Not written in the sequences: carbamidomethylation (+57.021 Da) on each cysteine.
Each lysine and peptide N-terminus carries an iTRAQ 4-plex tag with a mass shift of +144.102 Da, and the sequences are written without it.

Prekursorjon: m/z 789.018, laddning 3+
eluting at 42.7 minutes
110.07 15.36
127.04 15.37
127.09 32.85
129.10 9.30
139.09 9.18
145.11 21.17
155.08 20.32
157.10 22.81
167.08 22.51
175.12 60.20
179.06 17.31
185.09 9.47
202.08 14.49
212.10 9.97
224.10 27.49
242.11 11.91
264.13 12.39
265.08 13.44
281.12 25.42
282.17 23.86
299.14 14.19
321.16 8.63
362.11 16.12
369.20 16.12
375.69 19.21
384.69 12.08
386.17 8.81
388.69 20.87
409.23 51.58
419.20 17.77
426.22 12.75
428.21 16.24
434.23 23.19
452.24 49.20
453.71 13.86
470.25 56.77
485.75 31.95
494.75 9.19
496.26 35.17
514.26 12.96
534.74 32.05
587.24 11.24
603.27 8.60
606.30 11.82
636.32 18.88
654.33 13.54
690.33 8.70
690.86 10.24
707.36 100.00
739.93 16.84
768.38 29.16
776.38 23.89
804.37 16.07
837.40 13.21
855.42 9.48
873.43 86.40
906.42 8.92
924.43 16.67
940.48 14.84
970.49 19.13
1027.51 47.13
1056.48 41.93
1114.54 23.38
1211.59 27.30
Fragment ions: imm. H at 110.07, int(GP-CO) at 127.09, cleaved tag at 145.11, int(GP) at 155.08, int(PS-CO) at 157.10, int(PS-H2O) at 167.08, y_1 at 175.12, int(PS) at 185.09, int(SN) at 202.08, int(NP) at 212.10, int(PSG-H2O) at 224.10, int(PSG) at 242.11, int(PSN-H2O) at 281.12, b_1 at 282.17, int(PSN) at 299.14, int(PPS[Phospho]) at 362.11, b_2 at 369.20, b_6-H2O++ at 375.69, b_6++ at 384.69, int(PSNS) at 386.17, y_7-H3PO4++ at 388.69, y_3 at 409.23, b_7-H2O++ at 419.20, b_7++ at 428.21, b_3-H2O at 452.24, b_3 at 470.25, y_9-H3PO4++ at 485.75, y_4 at 496.26, y_10-H3PO4++ at 514.26, y_9++ at 534.74, int(PSNSSN) at 587.24, y_12-H3PO4++ at 606.30, b_5-H2O at 636.32, b_5 at 654.33, y_6-NH3 at 690.33, y_6 at 707.36, b_6 at 768.38, y_7-H3PO4 at 776.38, b_7-H2O at 837.40, b_7 at 855.42, y_8-H3PO4 at 873.43, b_8-H2O at 924.43, y_9-H3PO4 at 970.49, y_10-H3PO4 at 1027.51, b_9 at 1056.48, y_11-H3PO4 at 1114.54, y_12-H3PO4 at 1211.59
Proposed sequence: HSTPSNSSNPSGPPS[Phospho]PNSPHR
How sure: confident
Modifications: phosphorylation on S15
Monoisotopic mass: 2364.0366 Da
Bond coverage: 12 of 20
Source protein: Serine/threonine-protein kinase MRCK beta (Cdc42bpb, Q7TT50)
Species: Mus musculus
Precursor neutral mass: 2364.032 Da

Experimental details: The sample is from Mus musculus. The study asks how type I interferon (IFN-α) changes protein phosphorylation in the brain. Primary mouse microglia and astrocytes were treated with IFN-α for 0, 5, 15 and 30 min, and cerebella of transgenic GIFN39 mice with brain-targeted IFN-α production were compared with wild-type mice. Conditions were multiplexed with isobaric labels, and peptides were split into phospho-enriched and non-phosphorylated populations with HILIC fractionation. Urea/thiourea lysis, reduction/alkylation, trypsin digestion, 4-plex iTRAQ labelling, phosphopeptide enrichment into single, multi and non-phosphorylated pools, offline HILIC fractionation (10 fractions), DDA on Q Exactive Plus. Recorded for this sample: material: primary astrocytes; extract: singly phosphorylated peptides; fraction: 2. Digest: trypsin.